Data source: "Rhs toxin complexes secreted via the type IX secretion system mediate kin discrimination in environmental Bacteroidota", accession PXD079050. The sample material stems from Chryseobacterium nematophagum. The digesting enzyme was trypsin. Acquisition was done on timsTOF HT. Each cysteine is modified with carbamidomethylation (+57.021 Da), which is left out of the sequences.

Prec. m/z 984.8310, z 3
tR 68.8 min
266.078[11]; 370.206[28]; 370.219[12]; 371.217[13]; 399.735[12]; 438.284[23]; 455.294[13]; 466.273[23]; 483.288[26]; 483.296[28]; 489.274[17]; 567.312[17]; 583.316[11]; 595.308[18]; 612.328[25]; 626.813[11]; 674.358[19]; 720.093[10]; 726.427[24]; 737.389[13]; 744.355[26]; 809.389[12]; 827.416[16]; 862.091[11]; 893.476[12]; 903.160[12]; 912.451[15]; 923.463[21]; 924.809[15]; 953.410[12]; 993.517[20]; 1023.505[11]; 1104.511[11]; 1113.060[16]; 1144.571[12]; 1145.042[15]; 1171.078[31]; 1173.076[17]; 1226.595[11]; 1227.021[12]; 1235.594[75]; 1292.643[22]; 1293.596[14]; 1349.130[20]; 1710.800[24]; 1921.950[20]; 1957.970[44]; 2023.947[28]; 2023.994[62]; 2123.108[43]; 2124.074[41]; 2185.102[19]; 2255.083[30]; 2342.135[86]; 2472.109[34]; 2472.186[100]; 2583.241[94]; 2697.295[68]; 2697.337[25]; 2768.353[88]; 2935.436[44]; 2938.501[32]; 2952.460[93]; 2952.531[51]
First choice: AIANIESMVTVIIDDDEYSFHLNSKK, probability 90%
Formula: C130H206N32O44S; Calculated monoisotopic mass: 2951.4586 Da; Bonds covered: 11 of 25; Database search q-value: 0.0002; Measured neutral mass: 2951.471 Da
Peak annotations: y6+ (726.427); y10++ (626.813); y14+ (1710.800); y15++ (912.451); y17+ (2023.994); y18+ (2123.108); y20++ (1171.078); y21++ (1235.594); y22+ (2583.241); y23+ (2697.295); y24+ (2768.353); b4+ (370.206); b5+ (483.296); b6+ (612.328); y21-H2O++ (1226.595); b5-NH3+ (466.273); b6-NH3+ (595.308); a5+ (455.294); precursor+ (2952.460)